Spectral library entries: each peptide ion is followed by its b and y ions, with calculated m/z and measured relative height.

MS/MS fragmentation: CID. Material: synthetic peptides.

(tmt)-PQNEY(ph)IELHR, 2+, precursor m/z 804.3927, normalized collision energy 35
<pre>
1. 312.1779 / 21 [y_2+]
2. 327.2230 / 1 [b_1+]
3. 425.2619 / 64 [y_3+]
4. 455.2816 / 27 [b_2+]
5. 520.2341 / 10 [y_7++]
6. 554.3045 / 21 [y_4+]
7. 569.3245 / 26 [b_3+]
8. 577.2555 / 5 [y_8++]
9. 641.2848 / 2 [y_9++]
10. 667.3886 / 16 [y_5+]
11. 698.3671 / 54 [b_4+]
12. 717.3368 / 42 [b_9++]
13. 910.4183 / 42 [y_6+]
14. 941.3967 / 26 [b_5+]
15. 1039.4608 / 17 [y_7+]
16. 1054.4808 / 25 [b_6+]
17. 1153.5038 / 28 [y_8+]
18. 1183.5234 / 100 [b_7+]
19. 1281.5624 / 5 [y_9+]
20. 1296.6074 / 69 [b_8+]
21. 1433.6664 / 76 [b_9+]
</pre>

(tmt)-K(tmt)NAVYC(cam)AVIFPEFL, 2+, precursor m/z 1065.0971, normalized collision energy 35
<pre>
1. 505.2657 / 18 [y_4+]
2. 587.4281 / 8 [b_1+]
3. 633.3575 / 40 [b_7++]
4. 652.3341 / 19 [y_5+]
5. 682.8917 / 84 [b_8++]
6. 701.4710 / 1 [b_2+]
7. 739.4337 / 100 [b_9++]
8. 765.4182 / 2 [y_6+]
9. 772.5081 / 2 [b_3+]
10. 812.9679 / 60 [b_10++]
11. 861.4943 / 1 [b_11++]
12. 871.5765 / 7 [b_4+]
13. 926.0156 / 15 [b_12++]
14. 935.5237 / 1 [y_8+]
15. 999.5498 / 13 [b_13++]
16. 1034.6399 / 6 [b_5+]
17. 1194.6705 / 2 [b_6+]
18. 1265.7076 / 8 [b_7+]
19. 1364.7761 / 30 [b_8+]
20. 1477.8601 / 47 [b_9+]
21. 1624.9286 / 48 [b_10+]
</pre>

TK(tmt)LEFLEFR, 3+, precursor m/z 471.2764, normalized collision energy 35
<pre>
1. 175.1190 / 3 [y_1+]
2. 230.1601 / 12 [b_2++]
3. 282.6606 / 3 [y_4++]
4. 286.7021 / 6 [b_3++]
5. 322.1874 / 24 [y_2+]
6. 351.2234 / 57 [b_4++]
7. 356.1949 / 33 [y_5++]
8. 420.7162 / 8 [y_6++]
9. 424.7576 / 21 [b_5++]
10. 451.2299 / 48 [y_3+]
11. 459.3128 / 78 [b_2+]
12. 477.2582 / 4 [y_7++]
13. 481.2996 / 13 [b_6++]
14. 545.8209 / 15 [b_7++]
15. 564.3140 / 50 [y_4+]
16. 572.3969 / 34 [b_3+]
17. 619.3552 / 3 [b_8++]
18. 655.8871 / 2 [y_8++]
19. 701.4395 / 20 [b_4+]
20. 711.3824 / 100 [y_5+]
21. 840.4250 / 14 [y_6+]
22. 848.5079 / 2 [b_5+]
23. 953.5091 / 2 [y_7+]
</pre>

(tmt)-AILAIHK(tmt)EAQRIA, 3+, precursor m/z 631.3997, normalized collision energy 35
<pre>
1. 301.2073 / 12 [b_1+]
2. 344.1928 / 4 [y_6++]
3. 359.2401 / 5 [y_3+]
4. 414.2914 / 13 [b_2+]
5. 424.7814 / 4 [b_6++]
6. 487.2987 / 12 [y_4+]
7. 522.8218 / 22 [y_7++]
8. 527.3754 / 15 [b_3+]
9. 558.3358 / 89 [y_5+]
10. 591.3513 / 33 [y_8++]
11. 598.4125 / 100 [b_4+]
12. 603.4103 / 33 [b_7++]
13. 647.8933 / 9 [y_9++]
14. 667.9316 / 49 [b_8++]
15. 683.4119 / 16 [y_10++]
16. 687.3784 / 16 [y_6+]
17. 703.4502 / 27 [b_9++]
18. 711.4966 / 26 [b_5+]
19. 739.9539 / 29 [y_11++]
20. 767.4795 / 22 [b_10++]
21. 796.4959 / 20 [y_12++]
22. 845.5300 / 6 [b_11++]
23. 848.5555 / 5 [b_6+]
24. 902.0721 / 2 [b_12++]
25. 1044.6364 / 6 [y_7+]
26. 1181.6952 / 5 [y_8+]
27. 1294.7793 / 1 [y_9+]
</pre>

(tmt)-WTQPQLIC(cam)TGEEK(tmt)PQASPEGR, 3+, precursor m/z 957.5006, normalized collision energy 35
<pre>
1. 416.2495 / 12 [b_1+]
2. 458.2358 / 11 [y_4+]
3. 517.2972 / 9 [b_2+]
4. 545.2678 / 12 [y_5+]
5. 599.8407 / 29 [y_9++]
6. 616.3049 / 8 [y_6+]
7. 645.3558 / 37 [b_3+]
8. 664.3620 / 17 [y_10++]
9. 728.8833 / 1 [y_11++]
10. 742.4086 / 3 [b_4+]
11. 757.3940 / 9 [y_12++]
12. 807.9179 / 5 [y_13++]
13. 841.4163 / 54 [y_8+]
14. 870.4671 / 11 [b_5+]
15. 887.9332 / 16 [y_14++]
16. 944.4752 / 4 [y_15++]
17. 983.5512 / 13 [b_6+]
18. 1015.5427 / 50 [b_13++]
19. 1065.0465 / 2 [y_17++]
20. 1096.6353 / 18 [b_7+]
21. 1113.5730 / 100 [y_18++]
22. 1128.0984 / 12 [b_15++]
23. 1163.6169 / 18 [b_16++]
24. 1177.6022 / 14 [y_19++]
25. 1198.6742 / 22 [y_9+]
26. 1228.1261 / 55 [y_20++]
27. 1256.6659 / 8 [b_8+]
28. 1320.1807 / 20 [b_19++]
29. 1327.7168 / 9 [y_10+]
30. 1348.6914 / 24 [b_20++]
31. 1357.7136 / 63 [b_9+]
32. 1414.7350 / 2 [b_10+]
33. 1456.7593 / 1 [y_11+]
34. 1513.7808 / 5 [y_12+]
35. 1543.7776 / 8 [b_11+]
36. 1614.8285 / 5 [y_13+]
37. 1672.8202 / 12 [b_12+]
38. 1774.8591 / 4 [y_14+]
39. 1887.9432 / 2 [y_15+]
</pre>

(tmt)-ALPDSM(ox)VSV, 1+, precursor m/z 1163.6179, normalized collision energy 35
<pre>
1. 414.2914 / 36 [b_2+]
2. 511.3441 / 1 [b_3+]
3. 626.3711 / 100 [b_4+]
4. 713.4031 / 20 [b_5+]
5. 750.3339 / 28 [y_7+]
6. 860.4385 / 26 [b_6+]
7. 863.4179 / 20 [y_8+]
8. 959.5070 / 43 [b_7+]
9. 1046.5389 / 26 [b_8+]
</pre>

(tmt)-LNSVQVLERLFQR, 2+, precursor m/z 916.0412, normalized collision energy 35
<pre>
1. 343.2543 / 27 [b_1+]
2. 450.2459 / 13 [y_3+]
3. 457.2972 / 33 [b_2+]
4. 530.8167 / 7 [y_8++]
5. 544.3292 / 33 [b_3+]
6. 563.3300 / 60 [y_4+]
7. 634.8798 / 13 [b_9++]
8. 643.3976 / 40 [b_4+]
9. 644.3802 / 27 [y_10++]
10. 687.8962 / 20 [y_11++]
11. 691.4219 / 20 [b_10++]
12. 719.4311 / 60 [y_5+]
13. 744.9177 / 13 [y_12++]
14. 764.9561 / 60 [b_11++]
15. 771.4562 / 80 [b_5+]
16. 828.9854 / 100 [b_12++]
17. 848.4737 / 20 [y_6+]
18. 870.5247 / 93 [b_6+]
19. 961.5578 / 13 [y_7+]
20. 983.6087 / 60 [b_7+]
21. 1060.6262 / 7 [y_8+]
22. 1112.6512 / 100 [b_8+]
23. 1188.6848 / 7 [y_9+]
24. 1268.7524 / 20 [b_9+]
25. 1374.7852 / 20 [y_11+]
26. 1381.8364 / 7 [b_10+]
27. 1488.8281 / 7 [y_12+]
28. 1528.9049 / 13 [b_11+]
29. 1656.9635 / 47 [b_12+]
</pre>

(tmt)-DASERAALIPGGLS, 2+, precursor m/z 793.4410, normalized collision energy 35
<pre>
1. 345.1971 / 13 [b_1+]
2. 416.2343 / 5 [b_2+]
3. 430.2296 / 42 [y_5+]
4. 465.7458 / 5 [b_7++]
5. 503.2663 / 3 [b_3+]
6. 522.2878 / 33 [b_8++]
7. 542.3115 / 1 [y_11++]
8. 543.3137 / 6 [y_6+]
9. 578.8298 / 47 [b_9++]
10. 585.8275 / 1 [y_12++]
11. 621.3461 / 1 [y_13++]
12. 627.3562 / 10 [b_10++]
13. 632.3089 / 8 [b_4+]
14. 655.8669 / 9 [b_11++]
15. 656.3978 / 5 [y_7+]
16. 684.3777 / 62 [b_12++]
17. 727.4349 / 14 [y_8+]
18. 740.9197 / 54 [b_13++]
19. 859.4471 / 3 [b_6+]
20. 930.4843 / 6 [b_7+]
21. 954.5731 / 8 [y_10+]
22. 1043.5682 / 26 [b_8+]
23. 1083.6157 / 2 [y_11+]
24. 1156.6523 / 100 [b_9+]
25. 1170.6477 / 4 [y_12+]
26. 1241.6848 / 13 [y_13+]
27. 1310.7266 / 1 [b_11+]
28. 1367.7480 / 4 [b_12+]
</pre>

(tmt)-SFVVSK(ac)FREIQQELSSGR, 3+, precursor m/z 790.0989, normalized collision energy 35
<pre>
1. 317.2022 / 7 [b_1+]
2. 319.1725 / 3 [y_3+]
3. 406.2045 / 7 [y_4+]
4. 452.7278 / 1 [y_8++]
5. 460.2762 / 1 [b_6++]
6. 464.2707 / 15 [b_2+]
7. 509.2698 / 1 [y_9++]
8. 519.2885 / 29 [y_5+]
9. 533.8104 / 2 [b_7++]
10. 563.3391 / 24 [b_3+]
11. 573.7911 / 1 [y_10++]
12. 611.8609 / 16 [b_8++]
13. 648.3311 / 9 [y_6+]
14. 651.8417 / 9 [y_11++]
15. 662.4075 / 40 [b_4+]
16. 676.3822 / 25 [b_9++]
17. 725.3759 / 12 [y_12++]
18. 732.9243 / 14 [b_10++]
19. 749.4395 / 13 [b_5+]
20. 776.3897 / 22 [y_7+]
21. 796.9536 / 6 [b_11++]
22. 810.4286 / 6 [y_13++]
23. 853.9446 / 10 [y_14++]
24. 860.9828 / 30 [b_12++]
25. 903.4789 / 39 [y_15++]
26. 904.4483 / 30 [y_8+]
27. 919.5450 / 13 [b_6+]
28. 925.5042 / 100 [b_13++]
29. 953.0131 / 25 [y_16++]
30. 982.0461 / 31 [b_14++]
31. 1017.5323 / 25 [y_9+]
32. 1025.5621 / 15 [b_15++]
33. 1026.5472 / 57 [y_17++]
34. 1066.6134 / 8 [b_7+]
35. 1069.0781 / 4 [b_16++]
36. 1097.5889 / 22 [b_17++]
37. 1146.5750 / 11 [y_10+]
38. 1222.7146 / 2 [b_8+]
39. 1351.7572 / 1 [b_9+]
40. 1449.7445 / 1 [y_12+]
41. 1464.8412 / 2 [b_10+]
</pre>

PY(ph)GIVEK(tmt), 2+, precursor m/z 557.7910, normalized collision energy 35
<pre>
1. 341.0897 / 28 [b_2+]
2. 359.2390 / 2 [y_4++]
3. 376.2757 / 44 [y_1+]
4. 398.1112 / 21 [b_3+]
5. 505.3183 / 73 [y_2+]
6. 509.2646 / 4 [y_6++]
7. 511.1952 / 71 [b_4+]
8. 604.3867 / 100 [y_3+]
9. 610.2637 / 35 [b_5+]
10. 717.4708 / 10 [y_4+]
11. 739.3062 / 14 [b_6+]
12. 774.4922 / 58 [y_5+]
13. 1017.5219 / 7 [y_6+]
</pre>

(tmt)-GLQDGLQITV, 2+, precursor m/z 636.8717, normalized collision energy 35
<pre>
1. 219.1339 / 21 [y_2+]
2. 332.2180 / 9 [y_3+]
3. 460.2766 / 18 [y_4+]
4. 528.3343 / 100 [b_3+]
5. 700.3827 / 3 [b_5+]
6. 745.4091 / 3 [y_7+]
7. 813.4668 / 33 [b_6+]
8. 941.5254 / 42 [b_7+]
9. 1054.6094 / 64 [b_8+]
</pre>